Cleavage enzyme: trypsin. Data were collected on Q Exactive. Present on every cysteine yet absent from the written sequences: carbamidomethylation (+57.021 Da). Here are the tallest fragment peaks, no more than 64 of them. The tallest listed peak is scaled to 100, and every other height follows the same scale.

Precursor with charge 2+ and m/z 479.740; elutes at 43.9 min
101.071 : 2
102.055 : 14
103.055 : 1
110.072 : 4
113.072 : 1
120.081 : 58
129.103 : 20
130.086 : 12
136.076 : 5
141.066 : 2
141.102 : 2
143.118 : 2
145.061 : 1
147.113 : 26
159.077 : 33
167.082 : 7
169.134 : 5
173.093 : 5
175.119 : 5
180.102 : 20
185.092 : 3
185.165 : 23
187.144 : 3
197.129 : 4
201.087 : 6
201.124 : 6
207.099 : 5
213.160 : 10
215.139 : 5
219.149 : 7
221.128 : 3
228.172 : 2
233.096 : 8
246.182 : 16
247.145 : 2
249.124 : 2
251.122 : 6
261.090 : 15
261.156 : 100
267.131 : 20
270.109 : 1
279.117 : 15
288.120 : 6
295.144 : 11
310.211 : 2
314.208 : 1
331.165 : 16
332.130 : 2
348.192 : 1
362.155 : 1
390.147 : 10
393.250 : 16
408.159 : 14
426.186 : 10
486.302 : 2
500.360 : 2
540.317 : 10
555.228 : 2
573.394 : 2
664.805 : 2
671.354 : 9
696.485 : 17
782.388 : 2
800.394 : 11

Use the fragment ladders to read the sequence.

Precursor m/z = 479.740, charge = 2+, neutral mass = 957.465 Da.

Starting from water plus a proton (19.018), the y series reads from the C-terminus:
y1 147.113: +128.095 = K
y2 246.182: +99.069 = V
y3 393.250: +147.068 = F
y4 540.317: +147.067 = F
y5 671.354: +131.037 = M
y6 800.394: +129.040 = E
Last y -> MH+ (whole peptide): 158.08 = possibly A + S, or G + T

Series: b; read from: N-terminus; start: a proton (1.007):
b2 159.077: +158.070 = possibly A + S, or G + T
b3 288.120: +129.043 = E

Together the steps give [158.070 Da]EMFFVK, with each open stretch written as its mass.

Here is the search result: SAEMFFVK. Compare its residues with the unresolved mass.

SA weighs 158.069, for the gap of 158.070.
The whole peptide comes to 957.463 Da, against 957.465 measured.

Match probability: 0.99
Peak annotations: y1 147.113; y2 246.182; y3 393.250; y4 540.317; y5 671.354; y6 800.394; b2 159.077; b3 288.120; y1-18 129.103; y1-17 130.086; y2-18 228.172; y6-18 782.388; b2-18 141.066; b3-18 270.109; internal AEM 332.130; internal EMF-18 390.147; internal EMF 408.159; internal MFF 426.186; internal EMFF 555.228; immonium E 102.055; immonium F 120.081